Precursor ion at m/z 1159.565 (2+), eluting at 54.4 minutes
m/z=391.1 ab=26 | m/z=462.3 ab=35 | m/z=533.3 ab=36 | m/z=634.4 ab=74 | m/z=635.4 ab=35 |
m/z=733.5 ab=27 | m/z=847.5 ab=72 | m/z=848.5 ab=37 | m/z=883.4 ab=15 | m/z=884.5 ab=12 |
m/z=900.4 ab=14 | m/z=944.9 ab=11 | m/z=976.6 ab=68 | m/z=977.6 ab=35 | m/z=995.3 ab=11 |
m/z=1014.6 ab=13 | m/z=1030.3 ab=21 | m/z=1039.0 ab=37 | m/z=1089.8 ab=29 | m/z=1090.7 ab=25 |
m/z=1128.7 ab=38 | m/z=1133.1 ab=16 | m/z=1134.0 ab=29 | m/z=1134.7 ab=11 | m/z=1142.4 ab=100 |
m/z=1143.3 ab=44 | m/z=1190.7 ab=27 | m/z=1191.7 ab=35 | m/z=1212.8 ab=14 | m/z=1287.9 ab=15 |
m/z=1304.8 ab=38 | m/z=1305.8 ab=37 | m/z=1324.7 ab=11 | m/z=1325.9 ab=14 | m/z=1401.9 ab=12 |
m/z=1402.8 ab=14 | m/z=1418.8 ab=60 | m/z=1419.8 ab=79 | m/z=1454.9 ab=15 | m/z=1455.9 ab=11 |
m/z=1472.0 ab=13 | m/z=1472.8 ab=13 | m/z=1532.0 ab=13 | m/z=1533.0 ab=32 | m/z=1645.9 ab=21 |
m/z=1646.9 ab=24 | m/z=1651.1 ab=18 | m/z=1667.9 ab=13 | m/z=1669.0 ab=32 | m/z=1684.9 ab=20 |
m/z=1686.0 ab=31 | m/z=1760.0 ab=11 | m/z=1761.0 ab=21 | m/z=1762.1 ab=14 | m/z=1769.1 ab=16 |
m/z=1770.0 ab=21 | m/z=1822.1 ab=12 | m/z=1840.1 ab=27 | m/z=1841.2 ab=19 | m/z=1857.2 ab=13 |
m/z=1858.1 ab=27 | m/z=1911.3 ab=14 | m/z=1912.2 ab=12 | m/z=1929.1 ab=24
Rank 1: LESTQNNLNNTLENVTAAESR
Match probability: 0.70
Other contenders: LESTQNNLNNTIENVTAAESR 0.25
Mass alone cannot separate the I and L versions.
Explained peaks, assuming the first:
y6	634.4
y8	847.5
y9	976.6
y13	1418.8
y12	1304.8
b10	1128.7
y12 isotope	1305.8
y8 isotope	848.5
y19++	1039.0
y5	533.3
y4	462.3
y6 isotope	635.4
y9 isotope	977.6
y10	1089.8
y7	733.5
y11	1190.7
y3	391.1
y10 isotope	1090.7
y15 isotope	1646.9
y15	1645.9
b15	1684.9
b8-NH3	883.4
b8	900.4
y14	1532.0
b9	1014.6
b15-NH3	1667.9
b12-H2O	1324.7
y18++	995.3
y16	1760.0

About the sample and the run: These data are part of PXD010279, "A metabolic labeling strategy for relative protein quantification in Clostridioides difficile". Sampled organism(s): Clostridioides difficile 630. The sample: strain: 630Δerm; material: cells; extract: cytosolic protein fraction; medium: brain heart infusion (BHI) complex medium; time: late exponential phase; internal standard: 15N-labelled cells grown on 15N-CDCM. Digestion enzyme: trypsin. Acquisition: CID on LTQ Orbitrap Velos. The fragment scans are low resolution (about ±0.5 m/z).